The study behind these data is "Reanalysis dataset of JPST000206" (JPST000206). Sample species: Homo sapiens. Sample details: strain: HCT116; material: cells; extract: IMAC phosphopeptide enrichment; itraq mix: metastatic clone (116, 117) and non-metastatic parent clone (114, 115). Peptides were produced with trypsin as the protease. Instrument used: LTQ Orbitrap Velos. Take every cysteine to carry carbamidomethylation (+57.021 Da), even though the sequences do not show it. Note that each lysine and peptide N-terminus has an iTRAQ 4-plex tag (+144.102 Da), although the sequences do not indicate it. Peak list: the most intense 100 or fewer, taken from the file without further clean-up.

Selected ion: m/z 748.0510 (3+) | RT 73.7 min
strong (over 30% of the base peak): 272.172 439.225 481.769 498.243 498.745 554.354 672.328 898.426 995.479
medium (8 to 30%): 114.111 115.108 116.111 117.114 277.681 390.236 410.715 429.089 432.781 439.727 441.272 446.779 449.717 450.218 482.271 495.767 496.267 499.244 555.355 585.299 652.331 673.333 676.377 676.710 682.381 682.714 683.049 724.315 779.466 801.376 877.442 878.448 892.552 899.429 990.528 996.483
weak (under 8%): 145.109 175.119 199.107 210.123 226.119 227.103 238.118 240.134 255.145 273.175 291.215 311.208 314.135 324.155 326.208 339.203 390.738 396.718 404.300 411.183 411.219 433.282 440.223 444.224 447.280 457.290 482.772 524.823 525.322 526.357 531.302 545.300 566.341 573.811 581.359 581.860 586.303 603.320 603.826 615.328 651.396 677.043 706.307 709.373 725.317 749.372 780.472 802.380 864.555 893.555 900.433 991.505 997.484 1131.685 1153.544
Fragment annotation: y1 175.119 | y2 272.172 | y5 585.299 | y6 672.328 | y7 801.376 | y8 898.426 | y8++ 449.717 | y9 995.479 | y9++ 498.243 | y11 1153.544 | b4 652.331 | b6++ 410.715 | b7 877.442 | b7++ 439.225 | b8 990.528 | b8++ 495.767 | b9++ 545.300 | b10++ 573.811 | y2-NH3 255.145 | b3-H3PO4 441.272 | b4-H3PO4 554.354 | b4-H3PO4++ 277.681 | b5-H3PO4++ 326.208 | b7-H3PO4 779.466 | b7-H3PO4++ 390.236 | b8-H3PO4 892.552 | b8-H3PO4++ 446.779 | b10-H3PO4++ 524.823 | b11-H2O++ 615.328 | internal TP 199.107 | internal PAG 226.119 | internal PE 227.103 | internal PES 314.135 | internal PPE 324.155 | internal LPAG 339.203 | internal PPES 411.183 | cleaved tag 145.109 | tag reporter 114.111 | tag reporter 115.108 | tag reporter 116.111 | tag reporter 117.114 | y2 M+1 273.175 | b7-H3PO4++ M+1 390.738 | b6++ M+1 411.219 | b7++ M+1 439.727 | b7++ M+2 440.223 | b8-H3PO4++ M+1 447.280 | y8++ M+1 450.218 | b8++ M+1 496.267 | y9++ M+1 498.745 | y9++ M+2 499.244 | b10-H3PO4++ M+1 525.322 | b4-H3PO4 M+1 555.355 | y5 M+1 586.303 | y6 M+1 673.333 | b7-H3PO4 M+1 780.472 | y7 M+1 802.380 | b7 M+1 878.448 | b8-H3PO4 M+1 893.555 | y8 M+1 899.429 | y8 M+2 900.433 | y9 M+1 996.483 | y9 M+2 997.484
Candidate sequences:
  RAS[+79.9663]LPAGLVGTPPESPSEPR (99%)
Calculated monoisotopic mass: 2241.1276 Da
Explained intensity: 74%
Backbone bonds with an ion: 13 of 19
Protein: Paralemmin-3 (PALM3, A6NDB9)
Location: 141-160
Protein's organism: Homo sapiens
Observed mass: 2241.131 Da
Order taken from the database: R1-L4, P5-A6, P16-E18